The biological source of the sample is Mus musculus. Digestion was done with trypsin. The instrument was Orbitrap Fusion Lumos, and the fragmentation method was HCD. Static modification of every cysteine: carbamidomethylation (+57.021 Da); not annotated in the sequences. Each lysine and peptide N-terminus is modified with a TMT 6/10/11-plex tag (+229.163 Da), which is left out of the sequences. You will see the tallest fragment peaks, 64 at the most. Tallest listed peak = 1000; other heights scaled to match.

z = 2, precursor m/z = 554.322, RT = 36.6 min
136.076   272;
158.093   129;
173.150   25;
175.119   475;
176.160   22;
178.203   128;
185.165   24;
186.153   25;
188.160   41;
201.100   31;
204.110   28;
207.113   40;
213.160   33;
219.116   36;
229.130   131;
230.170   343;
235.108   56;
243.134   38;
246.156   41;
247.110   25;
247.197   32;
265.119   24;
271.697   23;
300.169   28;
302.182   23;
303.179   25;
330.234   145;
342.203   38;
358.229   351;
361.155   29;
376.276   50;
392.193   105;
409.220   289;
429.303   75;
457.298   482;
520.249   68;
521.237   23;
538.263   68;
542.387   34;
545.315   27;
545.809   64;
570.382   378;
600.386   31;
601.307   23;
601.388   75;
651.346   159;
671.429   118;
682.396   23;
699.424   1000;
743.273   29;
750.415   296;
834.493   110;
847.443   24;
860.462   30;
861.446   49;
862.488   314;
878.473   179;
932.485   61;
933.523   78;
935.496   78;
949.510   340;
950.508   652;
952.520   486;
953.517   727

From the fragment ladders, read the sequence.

Converting the precursor at m/z 554.322 (2+) to neutral mass gives 1106.629 Da.

y series, read from the C-terminus, beginning at water plus a proton (19.018):
y1 175.119: +156.101 = R
y2 246.156: +71.037 = A
y3 409.220: +163.064 = Y
y4 538.263: +129.043 = E
y5 651.346: +113.083 = L/I
y6 750.415: +99.069 = V
Difference between MH+ and the last y ion: 357.22 = Q with the terminal +229.16

From the N-terminus, the b series, with one proton (1.007) as its origin:
b1 358.229: +357.222 = Q with the terminal +229.16
b2 457.298: +99.069 = V
b3 570.382: +113.084 = L/I
b4 699.424: +129.042 = E
b5 862.488: +163.064 = Y
b6 933.523: +71.035 = A
Subtracting water and the last b ion from MH+: 156.10 = R

Result: QVIEYAR, 1106.629 Da (calculated). Caveat: nothing in these steps tells L from I.

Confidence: 99%
What each peak is: 175.12 y1 +R, 246.16 y2 +A, 409.22 y3 +Y, 538.26 y4 +E, 651.35 y5 +I, 750.42 y6 +V, 358.23 b1 +Q, 457.30 b2 +V, 570.38 b3 +I, 699.42 b4 +E, 862.49 b5 +Y, 933.52 b6 +A, 158.09 y1-17, 229.13 y2-17, 392.19 y3-17, 520.25 y4-18, 521.24 y4-17, 682.40 b4-17, 330.23 a1, 429.30 a2, 542.39 a3, 671.43 a4, 834.49 a5, 545.32 precursor-18^2, 545.81 precursor-17^2, 185.17 int. VI-28, 207.11 int. YA-28, 213.16 int. VI, 235.11 int. YA, 243.13 int. IE, 342.20 int. VIE, 136.08 Y immonium, 230.17 intact tag